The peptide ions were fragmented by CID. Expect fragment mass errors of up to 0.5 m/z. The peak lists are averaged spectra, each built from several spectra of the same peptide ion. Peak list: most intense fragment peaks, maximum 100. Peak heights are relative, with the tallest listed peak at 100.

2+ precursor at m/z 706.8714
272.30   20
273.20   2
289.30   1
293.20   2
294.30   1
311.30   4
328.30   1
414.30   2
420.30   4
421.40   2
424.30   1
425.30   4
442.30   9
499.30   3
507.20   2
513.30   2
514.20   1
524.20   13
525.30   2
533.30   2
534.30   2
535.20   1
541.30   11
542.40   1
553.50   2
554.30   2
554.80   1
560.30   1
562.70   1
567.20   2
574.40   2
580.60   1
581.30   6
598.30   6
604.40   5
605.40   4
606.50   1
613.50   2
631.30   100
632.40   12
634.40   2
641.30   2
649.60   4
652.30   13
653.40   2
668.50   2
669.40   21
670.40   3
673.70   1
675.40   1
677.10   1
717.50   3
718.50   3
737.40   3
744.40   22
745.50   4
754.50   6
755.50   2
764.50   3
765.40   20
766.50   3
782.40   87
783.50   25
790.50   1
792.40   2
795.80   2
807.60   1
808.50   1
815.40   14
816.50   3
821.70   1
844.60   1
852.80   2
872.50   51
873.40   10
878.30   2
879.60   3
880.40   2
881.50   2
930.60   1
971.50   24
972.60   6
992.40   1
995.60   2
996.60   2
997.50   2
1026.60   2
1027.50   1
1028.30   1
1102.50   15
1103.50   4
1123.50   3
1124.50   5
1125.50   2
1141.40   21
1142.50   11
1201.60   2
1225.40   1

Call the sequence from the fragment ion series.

For the precursor at m/z 706.8714 in charge state 2+, the neutral mass is 1411.728 Da.

For the y series, read from the C-terminus and start from water plus a proton (19.018):
y2 272.30: +253.28 = possibly P + R (order not shown)
y4 534.30: +262.00 = possibly D + F, or D + M(+15.99), or M + M, or V + Y (order not shown)
y5 631.30: +97.00 = P
y6 744.40: +113.10 = L/I
y7 815.40: +71.00 = A
y8 872.50: +57.10 = G
y9 971.50: +99.00 = V
y10 1102.50: +131.00 = M
Beyond the last y ion, up to the whole peptide (MH+): 310.24 = possibly F + Y, or M(+15.99) + Y (order not shown)

b ions in order from the N-terminus, measured from a proton (1.007):
b ion 311.30: +310.29 = possibly F + Y, or M(+15.99) + Y (order not shown)
b ion 442.30: +131.00 = M
b ion 541.30: +99.00 = V
b ion 598.30: +57.00 = G
b ion 669.40: +71.10 = A
b ion 782.40: +113.00 = L/I
b ion 879.60: +97.20 = P
b ion 1026.60: +147.00 = F
Gap between the last b ion and the whole peptide (MH+, less water): 368.12 = unidentified residues

From b 1026.60, y 272.30 and the neutral mass: 114.84 = D

Sequence with mass gaps: {310.29}MVGALPFD{253.28}. Leu and Ile weigh the same, so both are written L.

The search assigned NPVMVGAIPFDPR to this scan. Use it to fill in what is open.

310.29 Da is NPV, whose residues add up to 310.164.
253.28 Da is PR, whose residues add up to 253.154.
The peptide's calculated mass is 1411.728 Da.

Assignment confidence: 99%
Ion assignments: y_2 (272.30); y_4 (534.30); y_5 (631.30); y_6 (744.40); y_7 (815.40); y_8 (872.50); y_9 (971.50); y_10 (1102.50); b_3 (311.30); b_4 (442.30); b_5 (541.30); b_6 (598.30); b_7 (669.40); b_8 (782.40); b_9 (879.60); b_10 (1026.60); b_4-NH3 (425.30); b_5-NH3 (524.20); b_6-NH3 (581.30); b_7-NH3 (652.30); b_8-H2O (764.50); b_8-NH3 (765.40); b_11-H2O (1123.50); b_11-NH3 (1124.50); a_5 (513.30); a_8 (754.50); b_5-NH3 iso1 (525.30); y_4 iso1 (535.20); b_5 iso1 (542.40); y_5 iso1 (632.40); b_7-NH3 iso1 (653.40); b_7 iso1 (670.40); y_6 iso1 (745.50); b_8-NH3 iso1 (766.50); b_8 iso1 (783.50); y_7 iso1 (816.50); y_8 iso1 (873.40); b_9 iso1 (880.40); y_9 iso1 (972.60); b_10 iso1 (1027.50); y_10 iso1 (1103.50); b_11-NH3 iso1 (1125.50)